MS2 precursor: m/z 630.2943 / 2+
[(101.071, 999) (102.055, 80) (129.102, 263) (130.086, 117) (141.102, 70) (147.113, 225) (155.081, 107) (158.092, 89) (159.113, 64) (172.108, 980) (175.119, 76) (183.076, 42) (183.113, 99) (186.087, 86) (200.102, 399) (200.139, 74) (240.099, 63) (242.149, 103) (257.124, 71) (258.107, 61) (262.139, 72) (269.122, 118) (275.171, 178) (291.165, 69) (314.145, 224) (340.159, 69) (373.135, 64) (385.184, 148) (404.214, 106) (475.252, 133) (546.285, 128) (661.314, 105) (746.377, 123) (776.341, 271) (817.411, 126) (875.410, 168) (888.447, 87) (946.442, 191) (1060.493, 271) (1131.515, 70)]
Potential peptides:
  [+57.0215]-AANAVDDAAEGAK	0.85
Precursor error: -3.9 ppm
Explained intensity: 81%
Bond coverage: 11 of 12
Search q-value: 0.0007
From protein: Uncharacterized protein (D9Q98_001403, A0A9D4U1S6)
Organism: Chlorella vulgaris
Neutral mass: 1258.574 Da
Matched peaks:
* 101.071 = a1
* 172.108 = a2
* 200.102 = b2
* 776.341 = y8
* 1060.493 = y11
* 129.102 = y1-H2O
* 147.113 = y1
* 314.145 = b3
* 946.442 = y10
* 275.171 = y3
* 875.410 = y9
* 385.184 = b4
* 475.252 = y5
* 546.285 = y6
* 130.086 = y1-NH3
* 404.214 = y4
* 661.314 = y7
* 158.092 = int(AN-CO)
* 186.087 = int(AN)
* 102.055 = immonium E
* 200.139 = y2-H2O
* 257.124 = int(ANA)
* 1131.515 = y12
* 373.135 = int(DDAA)
* 258.107 = int(DAA)

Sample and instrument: Sampled organism(s): Chlorella vulgaris. Experimental condition: material: whole cells; treatment: spark discharge; extract: pellet; time: directly processed. Peptides were produced with trypsin as the protease. Fragment spectra were generated by HCD and measured on Q Exactive.